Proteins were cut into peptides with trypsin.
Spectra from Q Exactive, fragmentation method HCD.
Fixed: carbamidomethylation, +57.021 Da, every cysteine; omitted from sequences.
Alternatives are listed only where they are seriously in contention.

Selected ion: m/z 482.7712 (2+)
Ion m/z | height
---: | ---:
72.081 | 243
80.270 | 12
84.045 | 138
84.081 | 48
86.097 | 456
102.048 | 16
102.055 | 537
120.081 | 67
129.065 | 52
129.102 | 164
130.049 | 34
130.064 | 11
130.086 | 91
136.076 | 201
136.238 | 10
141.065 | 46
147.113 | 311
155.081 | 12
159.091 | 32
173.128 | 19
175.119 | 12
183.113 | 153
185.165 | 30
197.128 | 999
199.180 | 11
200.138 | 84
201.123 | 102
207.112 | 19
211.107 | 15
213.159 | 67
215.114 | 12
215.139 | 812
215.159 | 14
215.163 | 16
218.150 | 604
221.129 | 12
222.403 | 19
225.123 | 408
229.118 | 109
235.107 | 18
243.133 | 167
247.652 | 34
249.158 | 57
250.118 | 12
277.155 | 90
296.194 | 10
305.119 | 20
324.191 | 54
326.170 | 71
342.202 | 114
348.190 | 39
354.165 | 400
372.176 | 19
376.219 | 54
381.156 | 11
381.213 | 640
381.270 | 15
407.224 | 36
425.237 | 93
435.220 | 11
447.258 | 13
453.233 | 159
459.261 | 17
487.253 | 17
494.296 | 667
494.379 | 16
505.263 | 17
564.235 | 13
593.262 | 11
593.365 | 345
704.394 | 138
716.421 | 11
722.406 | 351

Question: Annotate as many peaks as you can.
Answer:
ion	m/z
y1	147.113
y2	218.150
y3	381.213
y4	494.296
y4^2	247.652
y5	593.365
y6	722.406
b2	243.133
b3	372.176
y1-18	129.102
y1-17	130.086
y2-18	200.138
y2-17	201.123
y6-18	704.394
b2-18	225.123
b3-18	354.165
b4-18	453.233
a1	102.055
a2	215.139
int. VL-28	185.165
int. YA-28	207.112
int. EV-18	211.107
int. VL	213.159
int. EV	229.118
int. YA	235.107
int. LY-28	249.158
int. LY	277.155
int. LEV-18	324.191
int. LEV	342.202
int. LYA	348.190
int. VLYA	447.258
int. EVLY	505.263
imm V	72.081
imm E-18	84.045
imm K-17	84.081
imm L/I	86.097
imm Y	136.076

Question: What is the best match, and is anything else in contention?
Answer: ELEVLYAK 99%

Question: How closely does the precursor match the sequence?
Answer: The error is +0.2 ppm relative to the theoretical m/z of 482.7711.